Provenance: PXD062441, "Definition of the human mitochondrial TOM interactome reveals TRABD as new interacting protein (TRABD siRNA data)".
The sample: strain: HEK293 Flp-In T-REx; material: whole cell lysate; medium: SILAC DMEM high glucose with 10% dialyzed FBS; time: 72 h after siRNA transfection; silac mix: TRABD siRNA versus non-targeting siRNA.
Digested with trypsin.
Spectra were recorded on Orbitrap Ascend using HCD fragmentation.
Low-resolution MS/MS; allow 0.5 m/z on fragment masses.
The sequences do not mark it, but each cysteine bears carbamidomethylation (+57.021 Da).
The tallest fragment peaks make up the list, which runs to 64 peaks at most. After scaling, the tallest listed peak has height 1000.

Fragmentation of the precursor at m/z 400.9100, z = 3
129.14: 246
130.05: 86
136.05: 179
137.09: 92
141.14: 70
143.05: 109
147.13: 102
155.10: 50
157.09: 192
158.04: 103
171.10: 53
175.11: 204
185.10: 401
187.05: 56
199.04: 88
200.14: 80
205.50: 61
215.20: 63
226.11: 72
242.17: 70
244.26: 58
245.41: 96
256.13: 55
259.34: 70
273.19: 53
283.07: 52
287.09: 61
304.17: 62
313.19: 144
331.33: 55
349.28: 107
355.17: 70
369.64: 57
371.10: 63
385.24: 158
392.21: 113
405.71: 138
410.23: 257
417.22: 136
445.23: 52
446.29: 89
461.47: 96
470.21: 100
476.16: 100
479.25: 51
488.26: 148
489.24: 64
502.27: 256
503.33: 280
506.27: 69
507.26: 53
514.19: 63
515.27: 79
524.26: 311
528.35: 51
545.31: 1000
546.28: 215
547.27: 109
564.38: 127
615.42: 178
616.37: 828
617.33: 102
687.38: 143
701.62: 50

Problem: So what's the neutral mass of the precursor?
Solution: From (m/z − 1.00728) × 3 we get 1199.708 Da.

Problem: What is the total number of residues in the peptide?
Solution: The peptide is 11 residues long.

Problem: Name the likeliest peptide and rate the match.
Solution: K(+8.01)LVNTINPGAR(+10.01)
Confidence in the match: confident, 99%
Could also be: none in contention

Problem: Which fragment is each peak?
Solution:
157.09,y3++
175.11,b3++
185.10,y1+
256.13,y2+
313.19,y3+
349.28,b3+
369.64,y7++
392.21,y4-H2O+
410.23,y4+
446.29,b4-NH3+
524.26,y5+
564.38,b5+

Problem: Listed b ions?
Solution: b3 and b5.

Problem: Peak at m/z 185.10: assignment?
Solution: m/z 185.10 is assigned as y1+, that is, the last residue (R), charge 1+.